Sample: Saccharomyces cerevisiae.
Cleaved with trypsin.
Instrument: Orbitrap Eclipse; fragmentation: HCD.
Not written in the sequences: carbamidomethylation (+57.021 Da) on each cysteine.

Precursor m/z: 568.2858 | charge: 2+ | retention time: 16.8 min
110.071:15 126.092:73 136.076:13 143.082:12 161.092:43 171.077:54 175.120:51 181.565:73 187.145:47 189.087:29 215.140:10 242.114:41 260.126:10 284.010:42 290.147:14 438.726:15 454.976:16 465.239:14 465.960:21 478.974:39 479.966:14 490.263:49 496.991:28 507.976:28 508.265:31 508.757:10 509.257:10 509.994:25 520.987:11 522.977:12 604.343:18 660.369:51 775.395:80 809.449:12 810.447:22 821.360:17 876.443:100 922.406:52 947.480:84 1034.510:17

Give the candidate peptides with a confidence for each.
TSATDK[+42.0106]SIDR
ID confidence: very strong, 99%

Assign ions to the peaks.
| m/z | ion |
|---|---|
| 175.12 | y(1) |
| 290.15 | y(2) |
| 490.26 | y(4) |
| 660.37 | y(5) |
| 775.40 | y(6) |
| 876.44 | y(7) |
| 438.73 | y(7)++ |
| 947.48 | y(8) |
| 1034.51 | y(9) |
| 189.09 | b(2) |
| 260.13 | b(3) |
| 465.24 | y(8)-H2O++ |
| 508.76 | y(9)-H2O++ |
| 171.08 | b(2)-H2O |
| 242.11 | b(3)-H2O |
| 161.09 | a(2) |
| 126.09 | Imm-K(ac)-NH3 |
| 509.26 | y(9)-H2O++ M+1 |

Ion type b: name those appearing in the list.
b2 and b3.

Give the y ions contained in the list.
y1, y2, y4, y5, y6, y7, y8 and y9.

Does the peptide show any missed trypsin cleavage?
Count: 0.

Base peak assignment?
At m/z 876.443 the ion is y(7), which denotes the last 7 residues (TDKSIDR), charge 1+.